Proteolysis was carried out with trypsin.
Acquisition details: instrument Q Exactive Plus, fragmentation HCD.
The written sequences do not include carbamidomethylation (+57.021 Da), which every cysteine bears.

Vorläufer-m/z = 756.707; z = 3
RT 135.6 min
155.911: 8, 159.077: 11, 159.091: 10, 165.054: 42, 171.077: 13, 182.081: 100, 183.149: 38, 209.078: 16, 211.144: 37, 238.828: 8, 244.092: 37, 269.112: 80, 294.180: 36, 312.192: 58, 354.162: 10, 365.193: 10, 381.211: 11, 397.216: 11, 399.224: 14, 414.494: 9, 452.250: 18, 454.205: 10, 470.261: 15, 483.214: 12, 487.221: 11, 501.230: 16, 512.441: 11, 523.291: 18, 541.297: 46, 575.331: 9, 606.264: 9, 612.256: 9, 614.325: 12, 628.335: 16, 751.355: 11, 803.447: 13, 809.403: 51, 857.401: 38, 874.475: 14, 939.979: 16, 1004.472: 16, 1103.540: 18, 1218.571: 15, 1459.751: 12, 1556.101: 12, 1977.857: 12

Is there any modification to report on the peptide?
No.

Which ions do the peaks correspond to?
{"b2": 159.077, "y1": 182.081, "y2": 269.112, "PLT-H2O internal": 294.180, "PLT internal": 312.192, "PLTS internal": 399.224, "DLLQ internal": 470.261, "b5-H2O": 483.214, "b5": 501.230, "PLTSAA internal": 541.297, "b6": 614.325, "y8": 809.403, "b8": 857.401, "b9": 1004.472, "b10": 1103.540, "b11": 1218.571}

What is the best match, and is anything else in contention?
TGNDLLQDFVDQIPLTSAASY (99%)

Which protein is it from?
Alpha-11 giardin (GL50803_0017153, E2RTU4, Giardia intestinalis), residues 117 to 137.

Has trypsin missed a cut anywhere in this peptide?
Missed cleavages: none.